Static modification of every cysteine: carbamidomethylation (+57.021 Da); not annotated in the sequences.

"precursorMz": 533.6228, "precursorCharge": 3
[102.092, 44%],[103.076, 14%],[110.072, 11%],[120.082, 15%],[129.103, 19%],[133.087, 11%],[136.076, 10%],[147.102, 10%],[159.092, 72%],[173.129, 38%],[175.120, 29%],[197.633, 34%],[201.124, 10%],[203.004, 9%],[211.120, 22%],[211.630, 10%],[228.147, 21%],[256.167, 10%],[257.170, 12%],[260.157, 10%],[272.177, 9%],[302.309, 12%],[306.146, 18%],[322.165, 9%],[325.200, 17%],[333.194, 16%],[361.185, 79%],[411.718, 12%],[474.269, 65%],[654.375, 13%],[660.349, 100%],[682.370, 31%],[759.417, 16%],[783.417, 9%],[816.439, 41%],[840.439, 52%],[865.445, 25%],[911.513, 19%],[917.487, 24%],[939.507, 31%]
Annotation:
ion	m/z
y5	660.349
y3	361.185
imm. W	159.092
y4	474.269
b8	840.439
y7	816.439
b6	682.370
b9	939.507
y1	175.120
y8	917.487
b2-NH3	211.120
b2	228.147
a9	911.513
b3	325.200
y6	759.417
a6	654.375
b8-H2O(2+)	411.718
b5(2+)	260.157
imm. Y	136.076
b4(2+)	211.630
b7	783.417
y5-NH3(2+)	322.165
Peptide call: ARPPPYTGVWLGER [confident]
Mods: none
Elemental formula: C74H111N21O19
Calculated mass: 1597.8365 Da
Explained intensity: 69%
Bond coverage: 11 of 13
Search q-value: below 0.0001
Taxon: Bos taurus
Measured neutral mass: 1597.847 Da
Order not fixed by the main ion series: A1-R2, G12-E13

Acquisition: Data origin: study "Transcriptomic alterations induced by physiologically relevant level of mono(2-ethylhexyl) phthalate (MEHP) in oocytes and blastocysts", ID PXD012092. The origin of the sample is Bos taurus. Pooled oocytes lysed in 8 M urea, reduced, alkylated, trypsin digested, desalted on Oasis HLB; nanoAcquity UPLC with a T3 HSS C18 column and a 155 min gradient; Q Exactive HF, DDA Top20. Conditions of this sample: material: in vitro matured oocytes (pool of 200). Cleavage enzyme: trypsin.